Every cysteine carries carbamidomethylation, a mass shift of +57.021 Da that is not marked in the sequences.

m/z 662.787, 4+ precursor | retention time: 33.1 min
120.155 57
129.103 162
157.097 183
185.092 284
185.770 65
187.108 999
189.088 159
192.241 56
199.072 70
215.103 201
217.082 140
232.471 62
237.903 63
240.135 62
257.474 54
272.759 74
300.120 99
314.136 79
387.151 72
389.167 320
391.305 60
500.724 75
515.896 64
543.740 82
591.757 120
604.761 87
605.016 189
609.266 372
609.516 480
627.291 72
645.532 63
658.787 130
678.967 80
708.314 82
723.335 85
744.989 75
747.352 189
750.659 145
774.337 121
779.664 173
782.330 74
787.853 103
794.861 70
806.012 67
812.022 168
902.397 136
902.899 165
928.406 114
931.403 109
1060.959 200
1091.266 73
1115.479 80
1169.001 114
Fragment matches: {"internal-PS-CO": 157.097, "internal-PS": 185.092, "a2": 187.108, "internal-ST": 189.088, "internal-SE-H2O": 199.072, "b2": 215.103, "internal-SE": 217.082, "internal-PSD": 300.120, "internal-PSE": 314.136, "y4": 389.167, "y10(2+)": 543.740, "y22(4+)": 609.266, "y22(4+) isotope": 609.516, "y12(2+)": 658.787, "b13-H2O(2+)": 708.314, "y7": 747.352, "y20(3+)": 750.659, "y21(3+)": 779.664, "y22(3+)": 812.022, "y16(2+)": 902.397, "y16(2+) isotope": 902.899, "y19(2+)": 1060.959, "y21(2+)": 1169.001}
Proposed peptide: DVPSESTETEEKTESHDTEKPSDA, probability 90%
Chemical formula: C106H166N28O51 | Backbone bonds with an ion: 9 of 23 | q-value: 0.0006 | Taxon: Trichoplusia ni | Observed mass: 2647.119 Da

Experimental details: Source species: Trichoplusia ni. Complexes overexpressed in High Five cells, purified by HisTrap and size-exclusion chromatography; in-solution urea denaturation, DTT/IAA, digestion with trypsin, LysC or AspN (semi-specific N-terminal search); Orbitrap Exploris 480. Experimental condition: strain: High Five cells; material: purified recombinant human UBR4/KCMF1/CALM1 complex with copurified insect proteins; extract: HisTrap affinity and size-exclusion purification. The peptides result from digestion with Asp-N. The instrument was Orbitrap Exploris 480, and the fragmentation method was HCD.